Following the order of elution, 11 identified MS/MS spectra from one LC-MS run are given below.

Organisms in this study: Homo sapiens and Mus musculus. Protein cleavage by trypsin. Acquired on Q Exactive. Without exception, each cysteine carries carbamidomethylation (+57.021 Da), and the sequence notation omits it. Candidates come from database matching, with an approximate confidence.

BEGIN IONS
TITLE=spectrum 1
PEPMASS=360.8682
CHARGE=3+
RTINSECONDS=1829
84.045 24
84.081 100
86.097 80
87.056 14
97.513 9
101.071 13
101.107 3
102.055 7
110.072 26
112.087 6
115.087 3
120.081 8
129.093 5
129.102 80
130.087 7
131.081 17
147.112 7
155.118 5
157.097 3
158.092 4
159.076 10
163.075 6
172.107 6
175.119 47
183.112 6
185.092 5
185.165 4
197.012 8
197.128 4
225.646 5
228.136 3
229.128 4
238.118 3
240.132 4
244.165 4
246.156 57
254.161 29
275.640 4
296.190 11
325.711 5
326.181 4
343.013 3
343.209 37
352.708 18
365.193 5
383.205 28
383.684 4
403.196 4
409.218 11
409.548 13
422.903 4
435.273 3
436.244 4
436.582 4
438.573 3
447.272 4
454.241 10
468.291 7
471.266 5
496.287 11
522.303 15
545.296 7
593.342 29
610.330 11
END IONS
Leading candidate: RPELNQPAR
How sure: very high, 99%
What each peak is: 175.119 -> y1+, 246.156 -> y2+, 343.209 -> y3+, 172.107 -> y3++, 471.266 -> y4+, 254.161 -> b2+, 383.205 -> b3+, 496.287 -> b4+, 610.330 -> b5+, 158.092 -> y1-NH3+, 229.128 -> y2-NH3+, 326.181 -> y3-NH3+, 454.241 -> y4-NH3+, 365.193 -> b3-H2O+, 240.132 -> b4-NH3++, 409.218 -> b7-H2O++, 468.291 -> a4+, 84.045 -> imm. E-H2O, 86.097 -> imm. L/I, 87.056 -> imm. N, 101.071 -> imm. Q, 102.055 -> imm. E, 112.087 -> imm. R-NH3

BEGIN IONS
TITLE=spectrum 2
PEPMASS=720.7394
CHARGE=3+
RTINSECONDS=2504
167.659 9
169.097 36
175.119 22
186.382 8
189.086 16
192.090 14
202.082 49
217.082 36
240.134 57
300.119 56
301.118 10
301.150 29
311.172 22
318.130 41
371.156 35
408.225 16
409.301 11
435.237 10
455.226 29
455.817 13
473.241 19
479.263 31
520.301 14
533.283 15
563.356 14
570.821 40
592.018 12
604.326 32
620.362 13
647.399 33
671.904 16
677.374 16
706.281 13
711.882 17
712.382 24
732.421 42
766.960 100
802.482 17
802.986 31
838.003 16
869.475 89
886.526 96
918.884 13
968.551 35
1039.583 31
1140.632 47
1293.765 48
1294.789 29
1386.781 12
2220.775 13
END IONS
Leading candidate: SETAPAAPAAPAPAEKTPVKKK
How sure: high, 90%
What each peak is: 563.356 -> y10++, 647.399 -> y12++, 766.960 -> y15++, 802.482 -> y16++, 838.003 -> y17++, 886.526 -> y18++, 217.082 -> b2+, 318.130 -> b3+, 300.119 -> b3-H2O+, 371.156 -> b4-H2O+, 189.086 -> a2+, 240.134 -> APA internal, 311.172 -> APAA internal, 408.225 -> PAAPA internal, 479.263 -> PAAPAA internal, 802.986 -> y16++ isotope

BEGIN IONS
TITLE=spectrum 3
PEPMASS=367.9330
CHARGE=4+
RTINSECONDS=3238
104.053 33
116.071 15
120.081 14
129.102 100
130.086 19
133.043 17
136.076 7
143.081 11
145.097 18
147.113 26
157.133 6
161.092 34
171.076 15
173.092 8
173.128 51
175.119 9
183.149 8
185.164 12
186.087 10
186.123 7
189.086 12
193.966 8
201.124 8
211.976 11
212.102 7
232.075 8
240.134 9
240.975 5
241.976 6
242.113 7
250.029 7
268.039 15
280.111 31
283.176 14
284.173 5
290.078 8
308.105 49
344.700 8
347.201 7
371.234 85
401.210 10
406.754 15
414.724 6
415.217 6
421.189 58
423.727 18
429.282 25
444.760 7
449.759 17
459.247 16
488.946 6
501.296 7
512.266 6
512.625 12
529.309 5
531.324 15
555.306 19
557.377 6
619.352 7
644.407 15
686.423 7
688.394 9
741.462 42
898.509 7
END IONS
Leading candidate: CFLMACEKPGKK
How sure: very high, 99%
What each peak is: 147.113 -> y1+, 429.282 -> y4+, 557.377 -> y5+, 686.423 -> y6+, 423.727 -> y7++, 459.247 -> y8++, 308.105 -> b2+, 421.189 -> b3+, 129.102 -> y1-H2O+, 130.086 -> y1-NH3+, 414.724 -> y7-H2O++, 415.217 -> y7-NH3++, 133.043 -> a1+, 280.111 -> a2+, 283.176 -> KPG internal, 104.053 -> imm. M, 120.081 -> imm. F

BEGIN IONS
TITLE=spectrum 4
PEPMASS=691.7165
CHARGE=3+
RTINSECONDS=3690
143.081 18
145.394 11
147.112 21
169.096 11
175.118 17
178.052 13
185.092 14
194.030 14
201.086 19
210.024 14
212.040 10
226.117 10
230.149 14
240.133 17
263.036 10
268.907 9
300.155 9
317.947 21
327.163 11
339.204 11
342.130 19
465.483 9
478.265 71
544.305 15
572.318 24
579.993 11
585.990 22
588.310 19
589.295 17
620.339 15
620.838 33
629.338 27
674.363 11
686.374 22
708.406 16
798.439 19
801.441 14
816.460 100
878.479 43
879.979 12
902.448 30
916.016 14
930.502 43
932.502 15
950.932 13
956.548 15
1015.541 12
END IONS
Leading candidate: AATTKADKDIKNPIQPSFK
How sure: high, 90%
What each peak is: 147.112 -> y1+, 478.265 -> y4+, 816.460 -> y7+, 930.502 -> y8+, 143.081 -> b2+, 544.305 -> b6+, 902.448 -> b9+, 1015.541 -> b10+, 572.318 -> b11++, 629.338 -> b12++, 798.439 -> b15++, 588.310 -> y5-H2O+, 589.295 -> y5-NH3+, 226.117 -> b3-H2O+, 327.163 -> b4-H2O+, 620.339 -> b12-H2O++, 185.092 -> PS internal, 230.149 -> TK internal, 339.204 -> PIQ internal

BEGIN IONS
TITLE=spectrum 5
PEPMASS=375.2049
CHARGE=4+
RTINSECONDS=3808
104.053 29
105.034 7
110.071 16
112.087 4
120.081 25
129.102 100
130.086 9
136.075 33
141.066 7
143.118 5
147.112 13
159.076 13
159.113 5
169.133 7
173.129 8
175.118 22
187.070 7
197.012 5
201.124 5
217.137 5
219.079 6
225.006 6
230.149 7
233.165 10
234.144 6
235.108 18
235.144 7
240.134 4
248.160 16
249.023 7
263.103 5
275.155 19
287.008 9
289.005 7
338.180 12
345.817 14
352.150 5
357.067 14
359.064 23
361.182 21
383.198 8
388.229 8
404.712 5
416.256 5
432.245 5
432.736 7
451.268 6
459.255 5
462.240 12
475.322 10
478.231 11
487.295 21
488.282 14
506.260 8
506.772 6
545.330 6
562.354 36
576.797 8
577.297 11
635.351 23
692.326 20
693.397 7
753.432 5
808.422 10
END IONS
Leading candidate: IGEKYVDMSVKTK
How sure: very high, 99%
What each peak is: 147.112 -> y1+, 248.160 -> y2+, 475.322 -> y4+, 159.113 -> y4+++, 562.354 -> y5+, 693.397 -> y6+, 808.422 -> y7+, 404.712 -> y7++, 462.240 -> y12+++, 129.102 -> y1-H2O+, 130.086 -> y1-NH3+, 230.149 -> y2-H2O+, 545.330 -> y5-NH3+, 143.118 -> a2+, 478.231 -> GEKY internal, 506.260 -> KYVD internal, 104.053 -> imm. M, 136.075 -> imm. Y

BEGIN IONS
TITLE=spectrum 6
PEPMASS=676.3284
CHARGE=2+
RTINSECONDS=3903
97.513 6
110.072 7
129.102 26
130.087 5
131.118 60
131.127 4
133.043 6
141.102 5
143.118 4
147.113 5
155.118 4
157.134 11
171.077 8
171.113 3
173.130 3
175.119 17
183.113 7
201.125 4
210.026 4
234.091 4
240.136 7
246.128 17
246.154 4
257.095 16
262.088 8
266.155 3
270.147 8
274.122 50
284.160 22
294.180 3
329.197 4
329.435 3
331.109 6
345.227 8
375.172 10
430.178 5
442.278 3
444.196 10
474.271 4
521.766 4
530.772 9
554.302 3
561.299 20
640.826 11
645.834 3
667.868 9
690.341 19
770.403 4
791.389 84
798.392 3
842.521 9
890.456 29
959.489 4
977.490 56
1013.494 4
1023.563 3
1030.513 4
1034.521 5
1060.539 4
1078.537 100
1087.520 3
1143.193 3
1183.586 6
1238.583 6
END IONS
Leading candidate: LCTSVTESEVAR
How sure: very high, 99%
What each peak is: 175.119 -> y1+, 246.154 -> y2+, 345.227 -> y3+, 474.271 -> y4+, 561.299 -> y5+, 690.341 -> y6+, 791.389 -> y7+, 890.456 -> y8+, 977.490 -> y9+, 1078.537 -> y10+, 274.122 -> b2+, 375.172 -> b3+, 530.772 -> y10-H2O++, 444.196 -> b4-H2O+, 246.128 -> a2+, 143.118 -> VA-CO internal, 171.113 -> VA internal, 173.130 -> VT-CO internal, 183.113 -> VT-H2O internal, 201.125 -> VT internal, 133.043 -> imm. C(cam)

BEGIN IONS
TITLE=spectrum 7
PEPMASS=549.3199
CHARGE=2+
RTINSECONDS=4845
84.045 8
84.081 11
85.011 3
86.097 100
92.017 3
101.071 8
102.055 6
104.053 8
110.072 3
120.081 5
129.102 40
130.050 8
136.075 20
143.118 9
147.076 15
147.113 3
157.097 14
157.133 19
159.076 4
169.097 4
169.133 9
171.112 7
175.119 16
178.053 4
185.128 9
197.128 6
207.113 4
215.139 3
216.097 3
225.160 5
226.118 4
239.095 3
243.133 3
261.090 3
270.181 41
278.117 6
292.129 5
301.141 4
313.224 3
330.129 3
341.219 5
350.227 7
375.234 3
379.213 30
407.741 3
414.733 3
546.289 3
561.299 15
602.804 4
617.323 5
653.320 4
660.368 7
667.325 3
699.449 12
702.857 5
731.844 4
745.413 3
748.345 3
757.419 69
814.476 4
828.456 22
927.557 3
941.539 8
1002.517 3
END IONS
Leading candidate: GVIAPVGESLR
How sure: very high, 99%
What each peak is: 175.119 -> y1+, 375.234 -> y3+, 561.299 -> y5+, 660.368 -> y6+, 757.419 -> y7+, 379.213 -> y7++, 828.456 -> y8+, 414.733 -> y8++, 941.539 -> y9+, 157.097 -> b2+, 270.181 -> b3+, 341.219 -> b4+, 129.102 -> a2+, 313.224 -> a4+, 157.133 -> IA-CO internal, 169.097 -> AP internal, 169.133 -> PV-CO internal, 185.128 -> IA internal, 197.128 -> PV internal, 84.045 -> imm. E-H2O, 86.097 -> imm. L/I, 102.055 -> imm. E

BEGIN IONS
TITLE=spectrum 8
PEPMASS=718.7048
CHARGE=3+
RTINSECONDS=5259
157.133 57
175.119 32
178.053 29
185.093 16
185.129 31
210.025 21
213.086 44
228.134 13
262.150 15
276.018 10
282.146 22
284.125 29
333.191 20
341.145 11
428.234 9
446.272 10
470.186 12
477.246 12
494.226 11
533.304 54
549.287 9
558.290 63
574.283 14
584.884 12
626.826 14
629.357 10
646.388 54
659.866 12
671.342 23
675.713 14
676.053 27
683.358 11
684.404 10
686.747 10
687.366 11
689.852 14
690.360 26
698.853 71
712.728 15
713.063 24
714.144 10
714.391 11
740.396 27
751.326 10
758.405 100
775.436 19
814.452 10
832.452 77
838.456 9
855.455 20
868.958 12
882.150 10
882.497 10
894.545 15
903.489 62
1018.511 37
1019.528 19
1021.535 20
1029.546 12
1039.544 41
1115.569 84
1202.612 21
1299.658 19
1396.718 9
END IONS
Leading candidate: ALGSKATEPPSPDAGELSLASR
How sure: very high, 99%
What each peak is: 175.119 -> y1+, 262.150 -> y2+, 333.191 -> y3+, 446.272 -> y4+, 533.304 -> y5+, 646.388 -> y6+, 775.436 -> y7+, 832.452 -> y8+, 903.489 -> y9+, 1018.511 -> y10+, 1115.569 -> y11+, 558.290 -> y11++, 1202.612 -> y12+, 1299.658 -> y13+, 1396.718 -> y14+, 698.853 -> y14++, 185.129 -> b2+, 629.357 -> b7+, 758.405 -> b8+, 855.455 -> b9+, 428.234 -> b9++, 1039.544 -> b11+, 814.452 -> y8-H2O+, 549.287 -> y11-H2O++, 689.852 -> y14-H2O++, 740.396 -> b8-H2O+, 1021.535 -> b11-H2O+, 157.133 -> a2+, 185.093 -> PS internal, 213.086 -> PD internal, 282.146 -> PPS internal, 284.125 -> PDA internal, 341.145 -> PDAG internal, 470.186 -> PDAGE internal, 494.226 -> PPSPD internal

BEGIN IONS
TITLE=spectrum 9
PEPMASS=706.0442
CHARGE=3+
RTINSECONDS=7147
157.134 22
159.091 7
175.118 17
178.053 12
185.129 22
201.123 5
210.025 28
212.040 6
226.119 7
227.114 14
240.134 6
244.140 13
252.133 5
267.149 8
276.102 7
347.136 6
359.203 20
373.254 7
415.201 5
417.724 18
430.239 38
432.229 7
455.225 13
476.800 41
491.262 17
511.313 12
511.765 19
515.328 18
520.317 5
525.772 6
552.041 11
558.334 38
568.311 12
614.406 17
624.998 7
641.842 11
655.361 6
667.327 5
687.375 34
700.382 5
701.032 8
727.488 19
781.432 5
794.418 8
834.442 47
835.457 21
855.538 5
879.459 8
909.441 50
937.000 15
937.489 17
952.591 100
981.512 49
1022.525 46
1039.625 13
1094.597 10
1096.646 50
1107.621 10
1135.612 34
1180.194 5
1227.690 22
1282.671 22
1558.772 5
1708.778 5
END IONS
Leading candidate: SRPPLQDDLLFFEKAPSR
How sure: very high, 99%
What each peak is: 175.118 -> y1+, 359.203 -> y3+, 430.239 -> y4+, 558.334 -> y5+, 687.375 -> y6+, 834.442 -> y7+, 417.724 -> y7++, 981.512 -> y8+, 491.262 -> y8++, 1094.597 -> y9+, 937.000 -> y16++, 624.998 -> y16+++, 244.140 -> b2+, 794.418 -> b7+, 909.441 -> b8+, 455.225 -> b8++, 1022.525 -> b9+, 511.765 -> b9++, 1135.612 -> b10+, 568.311 -> b10++, 1282.671 -> b11+, 641.842 -> b11++, 1558.772 -> b13+, 879.459 -> b15++, 227.114 -> b2-NH3+

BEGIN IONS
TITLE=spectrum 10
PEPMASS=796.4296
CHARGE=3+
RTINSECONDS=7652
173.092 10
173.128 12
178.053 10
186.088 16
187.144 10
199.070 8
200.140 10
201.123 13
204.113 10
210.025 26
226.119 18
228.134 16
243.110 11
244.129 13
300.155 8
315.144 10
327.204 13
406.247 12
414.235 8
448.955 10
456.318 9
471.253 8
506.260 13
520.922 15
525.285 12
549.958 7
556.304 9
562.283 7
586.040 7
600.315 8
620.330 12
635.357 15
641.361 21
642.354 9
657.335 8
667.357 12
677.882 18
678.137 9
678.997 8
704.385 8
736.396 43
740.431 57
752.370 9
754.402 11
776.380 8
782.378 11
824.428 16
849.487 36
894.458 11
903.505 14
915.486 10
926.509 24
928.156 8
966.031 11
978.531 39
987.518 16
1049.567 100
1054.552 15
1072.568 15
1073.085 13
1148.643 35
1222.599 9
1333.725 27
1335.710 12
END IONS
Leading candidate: DKGLGGLVWQGQVAELTTQMKK
How sure: very high, 99%
What each peak is: 406.247 -> y3+, 635.357 -> y5+, 736.396 -> y6+, 849.487 -> y7+, 978.531 -> y8+, 1049.567 -> y9+, 525.285 -> y9++, 1148.643 -> y10+, 1333.725 -> y12+, 667.357 -> y12++, 824.428 -> y14++, 987.518 -> y18++, 1072.568 -> y20++, 244.129 -> b2+, 414.235 -> b4+, 471.253 -> b5+, 641.361 -> b7+, 740.431 -> b8+, 926.509 -> b9+, 1054.552 -> b10+, 556.304 -> b11++, 620.330 -> b12++, 226.119 -> b2-H2O+, 1222.599 -> b12-NH3+, 186.088 -> QG internal, 200.140 -> QV-CO internal, 228.134 -> QV internal, 300.155 -> VAE internal, 315.144 -> WQ internal, 327.204 -> GGLV internal

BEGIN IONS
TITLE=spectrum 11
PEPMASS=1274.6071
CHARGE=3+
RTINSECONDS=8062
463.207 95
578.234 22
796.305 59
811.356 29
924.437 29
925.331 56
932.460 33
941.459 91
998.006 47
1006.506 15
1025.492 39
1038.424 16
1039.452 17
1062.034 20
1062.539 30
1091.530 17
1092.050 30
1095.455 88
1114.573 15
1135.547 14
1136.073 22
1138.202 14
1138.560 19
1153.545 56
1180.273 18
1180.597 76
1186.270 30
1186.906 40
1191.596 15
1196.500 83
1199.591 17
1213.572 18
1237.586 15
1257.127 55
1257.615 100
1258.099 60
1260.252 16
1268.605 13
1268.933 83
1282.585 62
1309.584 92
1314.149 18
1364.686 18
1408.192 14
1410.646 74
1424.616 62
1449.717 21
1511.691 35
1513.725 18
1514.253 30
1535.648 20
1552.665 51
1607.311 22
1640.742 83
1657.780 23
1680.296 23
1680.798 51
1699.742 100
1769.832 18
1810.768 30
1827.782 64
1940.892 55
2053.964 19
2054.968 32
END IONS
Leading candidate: [Acetyl]-AAPEERDLTQEQTEKLLQFQDLTGIESMDQCR
How sure: very high, 99%
What each peak is: 463.207 -> y3+, 578.234 -> y4+, 796.305 -> y6+, 1038.424 -> y8+, 1095.455 -> y9+, 1196.500 -> y10+, 1309.584 -> y11+, 1424.616 -> y12+, 1552.665 -> y13+, 1699.742 -> y14+, 1827.782 -> y15+, 1940.892 -> y16+, 2053.964 -> y17+, 1091.530 -> y18++, 811.356 -> b7+, 924.437 -> b8+, 1025.492 -> b9+, 1153.545 -> b10+, 1282.585 -> b11+, 1410.646 -> b12+, 1511.691 -> b13+, 1640.742 -> b14+, 941.459 -> b16++, 998.006 -> b17++, 1062.034 -> b18++, 1199.591 -> b20++, 1257.127 -> b21++, 1513.725 -> b26++, 1680.296 -> b29++, 1535.648 -> y13-NH3+, 1810.768 -> y15-NH3+, 932.460 -> b16-H2O++, 1268.605 -> parent-H2O+++, 1268.933 -> parent-NH3+++, 1062.539 -> b18++ isotope, 1680.798 -> b29++ isotope, 2054.968 -> y17+ isotope